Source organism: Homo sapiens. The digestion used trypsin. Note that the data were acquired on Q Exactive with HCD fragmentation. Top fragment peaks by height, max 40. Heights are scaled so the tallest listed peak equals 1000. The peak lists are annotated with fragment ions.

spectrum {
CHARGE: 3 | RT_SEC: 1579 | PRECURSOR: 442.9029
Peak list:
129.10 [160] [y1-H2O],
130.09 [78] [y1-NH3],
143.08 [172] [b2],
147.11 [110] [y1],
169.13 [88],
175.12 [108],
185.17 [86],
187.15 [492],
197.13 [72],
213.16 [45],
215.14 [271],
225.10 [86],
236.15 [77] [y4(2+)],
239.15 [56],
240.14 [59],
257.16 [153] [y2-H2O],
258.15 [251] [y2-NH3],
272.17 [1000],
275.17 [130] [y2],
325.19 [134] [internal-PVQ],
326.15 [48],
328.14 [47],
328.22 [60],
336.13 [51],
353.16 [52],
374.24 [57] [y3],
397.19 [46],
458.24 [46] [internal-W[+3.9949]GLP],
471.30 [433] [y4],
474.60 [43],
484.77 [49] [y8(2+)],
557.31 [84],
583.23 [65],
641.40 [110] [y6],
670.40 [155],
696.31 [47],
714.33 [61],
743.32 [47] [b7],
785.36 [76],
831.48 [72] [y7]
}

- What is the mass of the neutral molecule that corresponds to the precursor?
  Result 1325.687 Da; calc: (m/z − 1.00728) × 3.

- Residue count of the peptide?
  A total of 12 residues.

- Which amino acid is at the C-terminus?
  Lysine, symbol K.

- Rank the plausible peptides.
  AAESHW[+3.9949]GLPVQK (fairly high, 90%)

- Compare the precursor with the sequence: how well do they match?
  Calculated m/z: 442.8982; error: +10.6 ppm.

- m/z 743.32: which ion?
  m/z 743.32 is b7: the first 7 residues (AAESHWG), charge 1+.

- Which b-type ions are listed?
  b2 and b7.